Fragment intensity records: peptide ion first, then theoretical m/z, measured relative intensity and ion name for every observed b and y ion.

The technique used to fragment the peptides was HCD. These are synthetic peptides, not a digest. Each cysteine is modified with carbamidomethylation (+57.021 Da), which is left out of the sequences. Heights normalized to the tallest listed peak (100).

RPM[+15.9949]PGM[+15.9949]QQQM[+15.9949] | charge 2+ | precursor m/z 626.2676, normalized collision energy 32
166.05 | 100 = y1
254.16 | 56 = b2
278.14 | 6 = b5++
294.11 | 39 = y2
351.66 | 10 = b6++
401.20 | 96 = b3
415.69 | 22 = b7++
422.17 | 11 = y3
479.72 | 37 = b8++
543.74 | 19 = b9++
555.27 | 20 = b5
702.31 | 65 = b6
830.36 | 61 = b7
851.34 | 14 = y7
958.42 | 95 = b8
1086.48 | 41 = b9

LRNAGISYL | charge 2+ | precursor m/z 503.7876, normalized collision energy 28
132.10 | 38 = y1
256.65 | 2 = b5++
270.19 | 3 = b2
295.17 | 46 = y2
313.19 | 1 = b6++
356.71 | 8 = b7++
382.20 | 4 = y3
384.24 | 2 = b3
438.24 | 3 = b8++
455.27 | 4 = b4
495.28 | 2 = y4
512.29 | 22 = b5
625.38 | 55 = b6
712.41 | 100 = b7
875.47 | 44 = b8
893.48 | 1 = y8

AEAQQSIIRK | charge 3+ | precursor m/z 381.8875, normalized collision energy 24
147.11 | 3 = y1
201.09 | 27 = b2
303.21 | 5 = y2
308.71 | 1 = y5++
372.74 | 7 = y6++
416.30 | 12 = y3
436.77 | 9 = y7++
472.29 | 100 = y8++
529.38 | 7 = y4
536.81 | 33 = y9++
616.41 | 19 = y5
744.47 | 28 = y6

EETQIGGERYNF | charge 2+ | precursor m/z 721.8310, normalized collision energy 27
166.09 | 2 = y1
259.09 | 11 = b2
280.13 | 3 = y2
360.14 | 4 = b3
393.18 | 1 = y6++
443.19 | 1 = y3
478.24 | 1 = y8++
488.20 | 11 = b4
500.74 | 1 = b9++
542.26 | 1 = y9++
582.27 | 1 = b10++
592.79 | 3 = y10++
599.29 | 6 = y4
601.28 | 7 = b5
639.29 | 1 = b11++
657.31 | 1 = y11++
658.30 | 1 = b6
715.33 | 1 = b7
728.34 | 3 = y5
785.36 | 14 = y6
842.38 | 100 = y7
844.37 | 1 = b8
955.46 | 35 = y8
1000.47 | 2 = b9
1083.52 | 8 = y9
1163.53 | 2 = b10
1184.57 | 8 = y10
1277.58 | 1 = b11

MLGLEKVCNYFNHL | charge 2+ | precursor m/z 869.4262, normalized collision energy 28
245.13 | 51 = b2
269.16 | 100 = y2
302.15 | 89 = b3
383.20 | 43 = y3
415.24 | 15 = b4
530.27 | 20 = y4
544.28 | 20 = b5
597.79 | 9 = y9++
662.31 | 9 = y10++
672.37 | 8 = b6
693.34 | 15 = y5
747.36 | 11 = y12++
771.44 | 21 = b7
803.88 | 10 = b13++
807.38 | 13 = y6
931.47 | 6 = b8
967.41 | 33 = y7
1045.52 | 8 = b9
1066.48 | 28 = y8
1194.57 | 18 = y9
1208.58 | 8 = b10
1323.61 | 18 = y10
1493.72 | 7 = y12

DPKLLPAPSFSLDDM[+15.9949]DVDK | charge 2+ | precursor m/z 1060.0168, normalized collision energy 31
147.11 | 7 = y1
213.09 | 10 = b2
262.14 | 11 = y2
341.18 | 38 = b3
361.21 | 6 = y3
454.27 | 92 = b4
476.24 | 2 = y4
567.35 | 100 = b5
623.27 | 10 = y5
692.80 | 2 = y12++
735.44 | 10 = b7
738.30 | 13 = y6
776.85 | 3 = y14++
833.39 | 4 = y15++
853.32 | 7 = y7
929.45 | 2 = b17++
953.98 | 5 = y17++
966.41 | 1 = y8
1002.50 | 26 = y18++
1053.44 | 2 = y9
1266.71 | 2 = b12
1287.54 | 1 = y11
1381.74 | 2 = b13
1384.59 | 17 = y12
1455.63 | 5 = y13
1552.68 | 37 = y14
1665.77 | 4 = y15

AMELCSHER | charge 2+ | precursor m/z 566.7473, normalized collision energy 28
175.12 | 17 = y1
203.08 | 67 = b2
304.16 | 11 = y2
332.13 | 59 = b3
344.65 | 9 = y5++
401.19 | 20 = y6++
441.22 | 12 = y3
445.21 | 11 = b4
465.71 | 59 = y7++
528.25 | 47 = y4
531.23 | 48 = y8++
605.24 | 2 = b5
688.28 | 100 = y5
801.37 | 77 = y6
829.33 | 5 = b7
930.41 | 100 = y7
958.38 | 7 = b8
1061.45 | 3 = y8

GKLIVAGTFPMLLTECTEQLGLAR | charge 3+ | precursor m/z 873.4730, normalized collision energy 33
175.12 | 34 = y1
186.12 | 21 = b2
246.16 | 35 = y2
299.21 | 12 = b3
359.24 | 14 = y3
412.29 | 17 = b4
416.26 | 72 = y4
511.36 | 16 = b5
529.35 | 38 = y5
657.40 | 45 = y6
786.45 | 39 = y7
786.45 | 39 = b15++
887.49 | 74 = y8
1047.53 | 100 = y9
1054.53 | 15 = y19++
1115.63 | 41 = b11
1176.57 | 75 = y10
1228.71 | 25 = b12
1277.62 | 88 = y11
1390.70 | 36 = y12

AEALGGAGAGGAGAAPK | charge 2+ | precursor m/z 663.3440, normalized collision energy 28
147.11 | 2 = y1
201.09 | 11 = b2
244.17 | 26 = y2
272.12 | 76 = b3
315.20 | 10 = y3
385.21 | 16 = b4
386.24 | 1 = y4
442.23 | 8 = b5
442.73 | 1 = y12++
443.26 | 6 = y5
471.24 | 6 = y13++
499.25 | 9 = b6
514.30 | 2 = y6
527.79 | 20 = y14++
563.30 | 3 = y15++
570.29 | 13 = b7
571.32 | 9 = y7
627.31 | 6 = b8
627.83 | 2 = y16++
628.34 | 37 = y8
698.35 | 9 = b9
699.38 | 17 = y9
755.37 | 2 = b10
756.40 | 68 = y10
812.39 | 2 = b11
827.44 | 18 = y11
883.43 | 2 = b12
884.46 | 42 = y12
940.45 | 1 = b13
941.48 | 100 = y13
1011.49 | 2 = b14
1054.56 | 19 = y14
1082.52 | 4 = b15
1125.60 | 2 = y15

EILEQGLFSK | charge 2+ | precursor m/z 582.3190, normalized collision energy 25
147.11 | 7 = y1
234.14 | 21 = y2
243.13 | 76 = b2
340.19 | 2 = y6++
356.22 | 8 = b3
381.21 | 31 = y3
404.71 | 5 = y7++
461.26 | 42 = y8++
485.26 | 4 = b4
494.30 | 5 = y4
517.80 | 3 = y9++
551.32 | 59 = y5
613.32 | 1 = b5
670.34 | 2 = b6
679.38 | 65 = y6
783.42 | 2 = b7
808.42 | 78 = y7
921.50 | 100 = y8
930.49 | 1 = b8
1017.53 | 1 = b9
1034.59 | 1 = y9

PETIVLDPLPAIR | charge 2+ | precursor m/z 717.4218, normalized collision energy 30
175.12 | 26 = y1
227.10 | 32 = b2
328.15 | 53 = b3
441.23 | 28 = b4
540.30 | 16 = b5
666.43 | 100 = y6
781.46 | 33 = y7
894.54 | 55 = y8
993.61 | 44 = y9
1207.74 | 19 = y11

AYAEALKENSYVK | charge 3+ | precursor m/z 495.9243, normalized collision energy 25
147.11 | 2 = y1
235.11 | 13 = b2
246.18 | 1 = y2
306.14 | 2 = b3
409.24 | 1 = y3
434.23 | 2 = y7++
435.19 | 1 = b4
490.77 | 3 = y8++
495.75 | 1 = b9++
496.28 | 4 = y4
506.22 | 1 = b5
526.29 | 10 = y9++
590.81 | 14 = y10++
610.32 | 1 = y5
626.33 | 100 = y11++
707.86 | 18 = y12++
739.36 | 3 = y6
867.46 | 3 = y7
980.54 | 1 = y8
1051.58 | 1 = y9